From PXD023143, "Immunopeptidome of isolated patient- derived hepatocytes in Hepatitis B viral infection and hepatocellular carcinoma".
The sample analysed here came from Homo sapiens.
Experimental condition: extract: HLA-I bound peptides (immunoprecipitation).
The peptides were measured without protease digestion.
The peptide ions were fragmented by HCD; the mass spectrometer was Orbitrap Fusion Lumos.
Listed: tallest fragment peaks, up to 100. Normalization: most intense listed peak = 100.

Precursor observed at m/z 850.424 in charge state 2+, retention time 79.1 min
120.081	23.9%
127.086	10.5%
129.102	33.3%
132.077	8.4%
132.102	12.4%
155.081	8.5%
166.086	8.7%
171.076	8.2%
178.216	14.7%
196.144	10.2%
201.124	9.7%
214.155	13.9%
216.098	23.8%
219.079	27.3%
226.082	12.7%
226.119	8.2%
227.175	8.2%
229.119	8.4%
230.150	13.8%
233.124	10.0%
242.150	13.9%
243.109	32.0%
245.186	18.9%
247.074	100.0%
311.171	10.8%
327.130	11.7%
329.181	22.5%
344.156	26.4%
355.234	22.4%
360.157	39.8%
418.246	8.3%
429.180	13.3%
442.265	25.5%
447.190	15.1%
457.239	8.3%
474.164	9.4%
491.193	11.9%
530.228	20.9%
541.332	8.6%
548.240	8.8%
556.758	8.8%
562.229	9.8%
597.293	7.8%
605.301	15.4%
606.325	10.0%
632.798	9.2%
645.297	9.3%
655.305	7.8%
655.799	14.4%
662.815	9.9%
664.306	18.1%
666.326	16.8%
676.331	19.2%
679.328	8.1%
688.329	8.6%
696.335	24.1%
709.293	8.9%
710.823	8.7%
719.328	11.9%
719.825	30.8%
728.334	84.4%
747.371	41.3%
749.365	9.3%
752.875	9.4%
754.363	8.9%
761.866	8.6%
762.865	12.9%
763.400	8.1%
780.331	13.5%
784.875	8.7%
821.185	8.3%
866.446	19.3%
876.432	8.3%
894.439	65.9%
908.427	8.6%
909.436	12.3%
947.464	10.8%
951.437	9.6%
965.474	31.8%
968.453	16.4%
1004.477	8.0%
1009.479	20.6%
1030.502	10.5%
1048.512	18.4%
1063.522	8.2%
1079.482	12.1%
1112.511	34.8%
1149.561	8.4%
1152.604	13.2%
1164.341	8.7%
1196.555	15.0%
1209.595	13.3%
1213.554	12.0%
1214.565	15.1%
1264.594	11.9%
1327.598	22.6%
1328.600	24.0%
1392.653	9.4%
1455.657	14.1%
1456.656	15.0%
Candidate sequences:
1. MDLSTKAFAM[Oxidation]TNQIL (very strong)
PTMs: oxidation on M10 | Molecular formula: C73H122N18O24S2 | Backbone bonds with an ion: 13 of 14 | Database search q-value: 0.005 | Taxon: Homo sapiens | Measured neutral mass: 1698.833 Da | Residues the ladder does not order: M1-D2
Annotation:
mz,ion
132.102,y_1
245.186,y_2
1152.604,y_10
247.074,b_2
360.157,b_3
447.190,b_4
548.240,b_5
676.331,b_6
747.371,b_7
894.439,b_8
965.474,b_9
1112.511,b_10
556.758,b_10^2
1213.554,b_11
1327.598,b_12
664.306,b_12^2
1455.657,b_13
728.334,b_13^2
784.875,b_14^2
227.175,y_2-H2O
355.234,y_3-H2O
429.180,b_4-H2O
530.228,b_5-H2O
876.432,b_8-H2O
947.464,b_9-H2O
1048.512,b_10-CH4SO
1149.561,b_11-CH4SO
655.305,b_12-H2O^2
719.328,b_13-H2O^2
719.825,b_13-NH3^2
219.079,a_2
866.446,a_8
201.124,int(LS)
214.155,int(QI-CO)
216.098,int(TN)
229.119,int(DL)
230.150,int(TK)
242.150,int(QI)
243.109,int(NQ)
344.156,int(TNQ)
418.246,int(KAFA)
457.239,int(TNQI)
491.193,int(M[Oxidation]TNQ)
120.081,imm(F)
1214.565,b_11 M+1
1328.600,b_12 M+1
1456.656,b_13 M+1